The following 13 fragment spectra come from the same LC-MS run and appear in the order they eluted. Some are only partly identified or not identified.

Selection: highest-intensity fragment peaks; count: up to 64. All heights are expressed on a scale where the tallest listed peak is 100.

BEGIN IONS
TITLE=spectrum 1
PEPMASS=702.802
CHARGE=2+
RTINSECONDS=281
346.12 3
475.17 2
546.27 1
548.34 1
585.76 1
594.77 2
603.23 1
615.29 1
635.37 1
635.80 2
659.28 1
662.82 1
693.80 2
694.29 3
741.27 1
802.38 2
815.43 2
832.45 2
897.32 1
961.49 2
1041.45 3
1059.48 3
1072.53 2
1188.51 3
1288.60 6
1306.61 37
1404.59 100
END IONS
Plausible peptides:
- SEEEQS[Phospho]SSSVKK, 95%
Peak annotations:
548.34  y5
635.37  y6
802.38  y7
1059.48  y9
1188.51  y10
659.28  y11^2+
346.12  b3
475.17  b4
603.23  b5
832.45  y8-H3PO4
961.49  y9-H3PO4
1041.45  y9-H2O
585.76  y10-H2O^2+
693.80  p-H2O^2+
694.29  p-NH3^2+
1404.59  p

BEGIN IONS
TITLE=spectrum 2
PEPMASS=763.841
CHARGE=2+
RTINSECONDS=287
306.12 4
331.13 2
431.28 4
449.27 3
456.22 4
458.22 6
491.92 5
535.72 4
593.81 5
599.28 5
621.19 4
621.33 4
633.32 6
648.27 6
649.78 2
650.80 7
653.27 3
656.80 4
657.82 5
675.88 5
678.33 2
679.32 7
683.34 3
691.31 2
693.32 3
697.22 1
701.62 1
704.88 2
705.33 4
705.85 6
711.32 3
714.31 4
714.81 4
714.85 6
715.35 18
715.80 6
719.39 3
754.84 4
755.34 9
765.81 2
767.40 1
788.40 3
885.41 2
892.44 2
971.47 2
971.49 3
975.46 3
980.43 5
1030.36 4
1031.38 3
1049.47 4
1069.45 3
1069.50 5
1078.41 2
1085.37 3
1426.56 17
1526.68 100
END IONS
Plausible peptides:
- VDDKPSS[Phospho]PGDSSKK, 55%
- VDDKPS[Phospho]SPGDSSKK, 40%
Peak annotations for the leading candidate:
449.27  y4
621.33  y6
1069.45  y10
599.28  y11^2+
656.80  y12^2+
714.31  y13^2+
458.22  b4
1078.41  b10
971.47  y10-H3PO4
648.27  y12-NH3^2+
711.32  b7-H3PO4
980.43  b10-H3PO4
714.85  p-H3PO4^2+
754.84  p-H2O^2+
755.34  p-NH3^2+
1526.68  p
714.81  y13^2+ M+1

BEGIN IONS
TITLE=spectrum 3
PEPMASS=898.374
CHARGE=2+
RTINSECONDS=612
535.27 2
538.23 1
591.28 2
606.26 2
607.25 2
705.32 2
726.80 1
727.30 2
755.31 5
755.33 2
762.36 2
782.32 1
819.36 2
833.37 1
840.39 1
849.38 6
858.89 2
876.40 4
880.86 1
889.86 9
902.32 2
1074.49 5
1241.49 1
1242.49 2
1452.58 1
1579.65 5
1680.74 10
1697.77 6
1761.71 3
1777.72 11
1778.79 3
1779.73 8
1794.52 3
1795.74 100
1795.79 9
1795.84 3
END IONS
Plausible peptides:
- QSAGPNS[Phospho]PTGGGGGGGSGGTR, 90%
Peak annotations:
591.28  y7
705.32  y9
762.36  y10
819.36  y11
876.40  y12
1074.49  y14
1241.49  y15
1452.58  y17
726.80  y17^2+
755.31  y18^2+
782.32  y19-NH3^2+
538.23  b6-NH3
849.38  p-H3PO4^2+
889.86  p-NH3^2+
1795.74  p
727.30  y17^2+ M+1

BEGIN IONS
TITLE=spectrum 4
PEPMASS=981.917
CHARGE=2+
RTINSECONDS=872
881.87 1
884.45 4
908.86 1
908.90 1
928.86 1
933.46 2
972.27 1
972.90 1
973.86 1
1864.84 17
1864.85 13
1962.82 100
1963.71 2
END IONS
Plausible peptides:
- VRRPS[Phospho]ES[Phospho]DKEDELDK, 60%
Peak annotations:
908.86  b14^2+
972.90  p-H2O^2+
1962.82  p

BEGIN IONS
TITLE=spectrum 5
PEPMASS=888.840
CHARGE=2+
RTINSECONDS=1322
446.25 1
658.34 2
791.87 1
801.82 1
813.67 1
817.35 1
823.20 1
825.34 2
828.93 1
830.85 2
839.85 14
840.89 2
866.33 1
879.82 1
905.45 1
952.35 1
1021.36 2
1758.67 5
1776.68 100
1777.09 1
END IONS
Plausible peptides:
- SSGHS[Phospho]SSELS[Phospho]PDAVEK, 30%
- SSGHSS[Phospho]SELS[Phospho]PDAVEK, 20%
- SSGHSSS[Phospho]ELS[Phospho]PDAVEK, 20%
- S[Phospho]SGHSSSELS[Phospho]PDAVEK, 15%
Peak annotations for the leading candidate:
446.25  y4
658.34  y6
825.34  y7
801.82  y14^2+
952.35  b9
1021.36  b10-H3PO4
839.85  p-H3PO4^2+
879.82  p-H2O^2+
1776.68  p

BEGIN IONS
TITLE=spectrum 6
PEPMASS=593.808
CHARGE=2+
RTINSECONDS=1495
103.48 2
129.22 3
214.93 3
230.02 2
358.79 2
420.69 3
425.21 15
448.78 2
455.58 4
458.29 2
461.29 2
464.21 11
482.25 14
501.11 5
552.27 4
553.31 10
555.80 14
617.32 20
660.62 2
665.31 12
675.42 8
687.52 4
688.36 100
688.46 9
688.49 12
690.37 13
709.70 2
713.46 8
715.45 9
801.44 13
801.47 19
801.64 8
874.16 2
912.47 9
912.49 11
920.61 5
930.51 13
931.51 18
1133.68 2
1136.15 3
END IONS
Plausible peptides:
- EQQLAEIEAR, 65%
Peak annotations:
617.32  y5
688.36  y6
801.44  y7
912.49  y8-NH3
552.27  b5-H2O

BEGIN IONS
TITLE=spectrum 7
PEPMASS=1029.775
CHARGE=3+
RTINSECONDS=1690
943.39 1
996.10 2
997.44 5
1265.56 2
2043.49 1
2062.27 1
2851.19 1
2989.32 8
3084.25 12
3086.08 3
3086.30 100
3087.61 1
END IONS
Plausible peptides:
- HVIADQEVMETNRVES[Phospho]VEPS[Phospho]ENEASK, 15%
- HVIADQEVMETNRVES[Phospho]VEPSENEAS[Phospho]K, 15%
- HVIADQEVMETNRVESVEPS[Phospho]ENEAS[Phospho]K, 15%
- HVIADQEVMET[Phospho]NRVESVEPS[Phospho]ENEASK, 5%
Peak annotations for the leading candidate:
2851.19  y24

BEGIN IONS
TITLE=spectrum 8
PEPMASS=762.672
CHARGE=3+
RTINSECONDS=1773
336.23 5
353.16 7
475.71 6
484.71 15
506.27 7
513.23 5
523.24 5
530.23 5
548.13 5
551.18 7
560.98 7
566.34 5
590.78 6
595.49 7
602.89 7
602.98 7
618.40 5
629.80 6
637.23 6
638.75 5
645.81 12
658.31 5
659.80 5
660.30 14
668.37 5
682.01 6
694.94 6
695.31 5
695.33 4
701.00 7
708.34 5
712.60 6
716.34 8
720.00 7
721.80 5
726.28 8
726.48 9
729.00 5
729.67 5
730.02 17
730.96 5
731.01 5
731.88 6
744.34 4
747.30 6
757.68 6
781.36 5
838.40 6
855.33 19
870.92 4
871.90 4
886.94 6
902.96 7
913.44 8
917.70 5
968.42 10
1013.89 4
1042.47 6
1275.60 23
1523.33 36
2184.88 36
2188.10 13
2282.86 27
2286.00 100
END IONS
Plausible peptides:
- SDSQQAVKS[Phospho]PPLLES[Phospho]PDATR, 80%
- SDS[Phospho]QQAVKSPPLLES[Phospho]PDATR, 5%
Peak annotations for the leading candidate:
726.28  y6
855.33  y7
968.42  y8
484.71  y8^2+
1275.60  y11
721.80  y12^2+
870.92  y15^2+
1042.47  y18^2+
659.80  b12^2+
716.34  b13^2+
475.71  y8-H2O^2+
629.80  y11-NH3^2+
913.44  b9-H3PO4
731.88  b14-H3PO4^2+
730.02  p-H3PO4^3+
2286.00  p

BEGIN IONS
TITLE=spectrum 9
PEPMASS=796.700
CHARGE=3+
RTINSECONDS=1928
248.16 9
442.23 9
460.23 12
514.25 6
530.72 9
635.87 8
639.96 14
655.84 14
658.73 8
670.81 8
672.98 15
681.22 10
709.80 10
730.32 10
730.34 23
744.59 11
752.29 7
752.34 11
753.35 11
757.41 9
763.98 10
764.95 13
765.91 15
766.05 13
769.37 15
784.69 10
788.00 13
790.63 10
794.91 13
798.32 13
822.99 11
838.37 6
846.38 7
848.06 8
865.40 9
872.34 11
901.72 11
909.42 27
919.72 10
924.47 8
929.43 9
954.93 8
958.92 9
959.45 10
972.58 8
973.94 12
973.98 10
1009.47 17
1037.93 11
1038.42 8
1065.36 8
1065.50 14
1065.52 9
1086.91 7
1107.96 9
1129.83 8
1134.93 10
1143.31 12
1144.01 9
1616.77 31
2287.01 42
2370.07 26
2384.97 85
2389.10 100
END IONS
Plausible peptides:
- EELAEAEIIKDSPDS[Phospho]PEPPNK, 80%
- EELAEAEIIKDS[Phospho]PDSPEPPNK, 10%
Peak annotations for the leading candidate:
530.72  y9^2+
752.34  y13^2+
1616.77  y14
672.98  y18^3+
1065.50  y19^2+
865.40  y8-H3PO4
924.47  y17-H3PO4^2+
655.84  b12-H2O^2+
958.92  b17-NH3^2+

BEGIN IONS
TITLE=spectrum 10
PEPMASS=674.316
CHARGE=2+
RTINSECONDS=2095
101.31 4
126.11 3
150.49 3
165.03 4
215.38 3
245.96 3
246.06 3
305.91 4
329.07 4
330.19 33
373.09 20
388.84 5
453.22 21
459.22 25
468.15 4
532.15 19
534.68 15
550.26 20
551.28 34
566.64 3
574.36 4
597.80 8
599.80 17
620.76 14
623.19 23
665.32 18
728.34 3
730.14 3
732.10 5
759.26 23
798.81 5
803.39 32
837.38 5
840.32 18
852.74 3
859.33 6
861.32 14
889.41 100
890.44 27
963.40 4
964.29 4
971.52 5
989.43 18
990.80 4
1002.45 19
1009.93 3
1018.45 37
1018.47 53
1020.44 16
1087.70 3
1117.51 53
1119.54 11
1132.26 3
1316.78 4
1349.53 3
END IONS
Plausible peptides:
- MVVESAY[Phospho]EVIK, 80%
Peak annotations:
889.41  y7
1018.45  y8
1117.51  y9
330.19  b3
459.22  b4
550.26  y9-H2O^2+
599.80  y10-H2O^2+
665.32  p-H2O^2+

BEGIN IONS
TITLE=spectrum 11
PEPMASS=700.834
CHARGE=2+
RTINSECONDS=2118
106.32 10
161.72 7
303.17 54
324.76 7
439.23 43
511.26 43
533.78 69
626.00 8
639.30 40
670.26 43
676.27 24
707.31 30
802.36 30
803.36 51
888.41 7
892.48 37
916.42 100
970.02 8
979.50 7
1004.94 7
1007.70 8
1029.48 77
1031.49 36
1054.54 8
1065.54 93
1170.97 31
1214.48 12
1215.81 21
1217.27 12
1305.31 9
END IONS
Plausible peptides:
- EEIINYEFDTK, 75%
Peak annotations:
639.30  y5
802.36  y6
916.42  y7
1029.48  y8

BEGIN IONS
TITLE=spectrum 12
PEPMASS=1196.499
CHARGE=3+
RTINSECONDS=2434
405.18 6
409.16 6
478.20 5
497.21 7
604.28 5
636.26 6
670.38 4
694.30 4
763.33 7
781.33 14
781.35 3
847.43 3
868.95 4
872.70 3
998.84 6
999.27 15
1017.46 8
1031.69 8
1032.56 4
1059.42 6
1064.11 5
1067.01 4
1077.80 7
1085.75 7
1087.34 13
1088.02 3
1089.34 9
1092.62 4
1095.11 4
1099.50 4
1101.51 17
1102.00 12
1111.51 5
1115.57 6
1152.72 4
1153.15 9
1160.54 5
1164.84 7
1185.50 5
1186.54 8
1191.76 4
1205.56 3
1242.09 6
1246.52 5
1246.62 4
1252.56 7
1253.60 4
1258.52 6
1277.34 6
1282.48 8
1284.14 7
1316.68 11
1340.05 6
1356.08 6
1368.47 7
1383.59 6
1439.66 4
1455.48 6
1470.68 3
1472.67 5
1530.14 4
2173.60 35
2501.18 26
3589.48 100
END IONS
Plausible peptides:
- GSTYSPTSPGYSPTSPTYSLTSPAIS[Phospho]PDDSDEEN, 55%
Peak annotations:
1368.47  y12
694.30  b7
781.33  b8
1185.50  b12
1383.59  b14
2501.18  b25
478.20  b5-H2O
763.33  b8-H2O

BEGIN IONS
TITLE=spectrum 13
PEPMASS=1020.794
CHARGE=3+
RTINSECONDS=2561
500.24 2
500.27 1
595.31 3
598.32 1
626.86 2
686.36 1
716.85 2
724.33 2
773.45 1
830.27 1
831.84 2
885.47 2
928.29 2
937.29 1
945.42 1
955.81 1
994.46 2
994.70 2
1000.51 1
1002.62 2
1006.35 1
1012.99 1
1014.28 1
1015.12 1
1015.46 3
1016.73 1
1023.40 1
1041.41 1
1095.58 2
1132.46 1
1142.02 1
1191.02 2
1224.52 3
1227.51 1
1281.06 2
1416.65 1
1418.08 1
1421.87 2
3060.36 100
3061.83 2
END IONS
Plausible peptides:
- EVGDVIALS[Phospho]DITSSGAADRSQEPS[Phospho]PVGSR, 15%
- EVGDVIALSDITSSGAADRS[Phospho]QEPS[Phospho]PVGSR, 10%
- EVGDVIALSDITSSGAADRSQEPS[Phospho]PVGS[Phospho]R, 5%
- EVGDVIALSDITSS[Phospho]GAADRSQEPS[Phospho]PVGSR, 5%
Peak annotations for the leading candidate:
1132.46  y21^2+
1224.52  y23^2+
1281.06  y24^2+
1416.65  y27^2+
500.24  b5
724.33  y13-H2O^2+
595.31  b6-H2O
1015.12  p-NH3^3+
3060.36  p
1015.46  p-NH3^3+ M+1

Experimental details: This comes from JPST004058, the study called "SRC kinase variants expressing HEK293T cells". Origin (species): Homo sapiens. Sample details: strain: HEK293T; material: cell lysate; extract: TiO2 phosphopeptide enrichment; genotype: GFP only (control). Proteins were subjected to digestion with trypsin.